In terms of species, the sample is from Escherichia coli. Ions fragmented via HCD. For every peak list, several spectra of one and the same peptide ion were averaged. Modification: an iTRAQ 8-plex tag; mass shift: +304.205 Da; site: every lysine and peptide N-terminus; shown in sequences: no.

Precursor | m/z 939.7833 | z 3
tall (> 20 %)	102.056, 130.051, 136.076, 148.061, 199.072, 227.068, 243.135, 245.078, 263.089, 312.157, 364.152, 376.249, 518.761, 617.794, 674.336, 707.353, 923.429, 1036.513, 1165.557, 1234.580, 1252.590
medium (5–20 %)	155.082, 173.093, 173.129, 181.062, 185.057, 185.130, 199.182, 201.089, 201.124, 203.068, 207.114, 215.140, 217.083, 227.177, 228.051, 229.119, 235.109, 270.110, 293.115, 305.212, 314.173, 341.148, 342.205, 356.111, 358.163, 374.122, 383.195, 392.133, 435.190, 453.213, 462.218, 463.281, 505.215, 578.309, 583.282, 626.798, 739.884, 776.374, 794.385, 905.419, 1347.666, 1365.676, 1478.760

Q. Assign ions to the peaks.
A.
148.061,y1 +E
263.089,y2 +D
392.133,y3 +E
505.215,y4 +L
376.249,b1 +A
463.281,b2 +S
578.309,b3 +D
707.353,b4 +E
794.385,b5 +S
923.429,b6 +E
1036.513,b7 +L
1165.557,b8 +E
1252.590,b9 +S
1365.676,b10 +L
1478.760,b11 +L
130.051,y1-H2O
245.078,y2-H2O
374.122,y3-H2O
776.374,b5-H2O
905.419,b6-H2O
1234.580,b9-H2O
1347.666,b10-H2O
155.082,AT-H2O internal
173.093,AT internal
173.129,SL-CO internal
185.057,SD-H2O internal
185.130,AL internal
199.072,ES-H2O internal
199.182,LL-CO internal
201.089,EA internal
201.124,SL internal
203.068,SD internal
207.114,AY-CO internal
215.140,EL-CO internal
217.083,ES internal
227.177,LL internal
229.119,LD internal
235.109,AY internal
243.135,EL internal
293.115,YE internal
314.173,EAL internal
342.205,LLD internal
358.163,LED internal
364.152,AYE internal
435.190,AYEA internal
102.056,imm. E
136.076,imm. Y
305.212,whole tag

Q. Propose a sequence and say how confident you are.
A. ASDESELESLLDATAYEALLEDE (prob. 99%)